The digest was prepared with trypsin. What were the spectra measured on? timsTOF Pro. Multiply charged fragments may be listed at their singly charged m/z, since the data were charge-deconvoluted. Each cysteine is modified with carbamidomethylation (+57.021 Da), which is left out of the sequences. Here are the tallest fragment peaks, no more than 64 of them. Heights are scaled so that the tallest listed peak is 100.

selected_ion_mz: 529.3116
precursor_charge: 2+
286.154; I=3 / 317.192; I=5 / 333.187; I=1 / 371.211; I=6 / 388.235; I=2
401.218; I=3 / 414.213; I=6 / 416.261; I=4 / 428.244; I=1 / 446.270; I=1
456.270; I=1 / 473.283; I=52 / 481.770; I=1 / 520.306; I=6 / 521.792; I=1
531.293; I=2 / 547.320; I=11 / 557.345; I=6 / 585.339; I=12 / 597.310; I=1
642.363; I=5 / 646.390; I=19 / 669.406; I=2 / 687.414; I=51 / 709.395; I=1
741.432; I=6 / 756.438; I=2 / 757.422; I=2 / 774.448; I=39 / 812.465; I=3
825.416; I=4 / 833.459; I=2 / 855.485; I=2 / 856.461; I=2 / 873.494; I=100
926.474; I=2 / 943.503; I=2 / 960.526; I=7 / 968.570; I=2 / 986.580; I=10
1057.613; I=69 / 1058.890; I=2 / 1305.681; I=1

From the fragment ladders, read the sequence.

The 2+ precursor ion, m/z 529.3116, has neutral mass 1056.609 Da.

The y series goes from the C-terminus, and its starting value is water plus a proton (19.018):
y(n) 317.192: +298.174 = a stretch that the mass alone does not identify
y(n) 416.261: +99.069 = V
y(n) 473.283: +57.022 = G
y(n) 687.414: +214.131 = tentatively L/I + T, order unknown
y(n) 873.494: +186.080 = W
y(n) 986.580: +113.086 = L/I
Taking the last y ion from MH+ leaves 71.04 = A

Beginning at a proton (1.007), read the b ions from the N-terminus:
b(n) 371.211: +370.204 = a stretch that the mass alone does not identify
b(n) 585.339: +214.128 = tentatively L/I + T, order unknown
b(n) 642.363: +57.024 = G
b(n) 741.432: +99.069 = V
b(n) 812.465: +71.033 = A
Delta mass, final b ion to full peptide (MH+ minus water): 227.14 = tentatively A + R, or L/I + N, or Q + V, order unknown

That gives ALW<gap 214.128>GVA<gap 227.14>; these steps do not settle the rest. I and L are not distinguished.

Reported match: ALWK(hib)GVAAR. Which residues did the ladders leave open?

214.128: K(hib), 214.132 by calculation
227.14: AR, 227.138 by calculation
Calculated mass 1056.608 Da; observed 1056.609 Da.

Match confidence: high
Marked peaks:
- 873.494: y7
- 1057.613: prec
- 473.283: y5
- 687.414: y6
- 585.339: b4
- 986.580: y8
- 520.306: prec-18^2
- 557.345: a4
- 741.432: b6
- 371.211: b3
- 642.363: b5
- 317.192: y3
- 416.261: y4
- 812.465: b7
- 401.218: internal WK(hib)
- 856.461: y7-17